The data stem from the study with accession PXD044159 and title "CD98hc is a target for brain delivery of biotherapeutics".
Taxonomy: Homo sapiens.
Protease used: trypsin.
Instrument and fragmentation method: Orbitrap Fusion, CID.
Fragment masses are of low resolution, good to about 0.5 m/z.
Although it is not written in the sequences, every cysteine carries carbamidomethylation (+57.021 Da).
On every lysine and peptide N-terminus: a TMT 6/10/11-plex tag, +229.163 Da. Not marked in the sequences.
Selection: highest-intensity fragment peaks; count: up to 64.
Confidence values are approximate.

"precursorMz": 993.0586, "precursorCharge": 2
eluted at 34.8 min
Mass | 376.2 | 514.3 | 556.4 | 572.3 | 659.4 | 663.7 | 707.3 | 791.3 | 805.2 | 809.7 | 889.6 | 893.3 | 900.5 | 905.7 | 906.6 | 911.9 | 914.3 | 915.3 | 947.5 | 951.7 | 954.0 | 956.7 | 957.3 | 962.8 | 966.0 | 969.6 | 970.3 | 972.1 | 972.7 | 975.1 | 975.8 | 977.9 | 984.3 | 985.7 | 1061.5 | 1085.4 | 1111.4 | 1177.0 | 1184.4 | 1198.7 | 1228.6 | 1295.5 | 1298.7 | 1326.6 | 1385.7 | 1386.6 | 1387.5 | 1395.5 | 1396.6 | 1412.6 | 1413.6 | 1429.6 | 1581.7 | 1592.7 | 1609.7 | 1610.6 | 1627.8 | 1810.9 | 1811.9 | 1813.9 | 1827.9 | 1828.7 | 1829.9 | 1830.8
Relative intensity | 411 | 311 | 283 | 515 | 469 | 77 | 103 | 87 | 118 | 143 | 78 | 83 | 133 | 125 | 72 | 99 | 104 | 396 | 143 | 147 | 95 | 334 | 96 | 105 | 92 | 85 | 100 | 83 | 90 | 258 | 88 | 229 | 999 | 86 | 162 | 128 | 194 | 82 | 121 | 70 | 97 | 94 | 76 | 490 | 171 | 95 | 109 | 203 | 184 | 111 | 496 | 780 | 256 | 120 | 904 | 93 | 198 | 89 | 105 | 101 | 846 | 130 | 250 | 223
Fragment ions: 376.2: y1; 572.3: y3; 659.4: y4; 1085.4: y8; 1429.6: y11; 900.5: b6; 1111.4: b8; 1198.7: b9; 1326.6: b10; 663.7: b10^2; 1413.6: b11; 1609.7: b13; 1228.6: y9-17; 1412.6: y11-17; 1592.7: b13-17; 1298.7: a10; 1385.7: a11; 556.4: b3 or b8^2; 984.3: precursor-18^2; 1610.6: b13+i
Proposed sequence: GLRPSCPNSQSPVK (prob. 99%)
Molecular formula: C79[13C]8H147N23[15N]2O25S; Theoretical neutral mass: 1984.0930 Da; Precursor error: +4.9 ppm; Share of listed intensity explained: 49%; Backbone bonds with an ion: 7 of 13; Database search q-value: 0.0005; Order taken from the database: G1-R3, P4-C6, P7-N8, P12-V13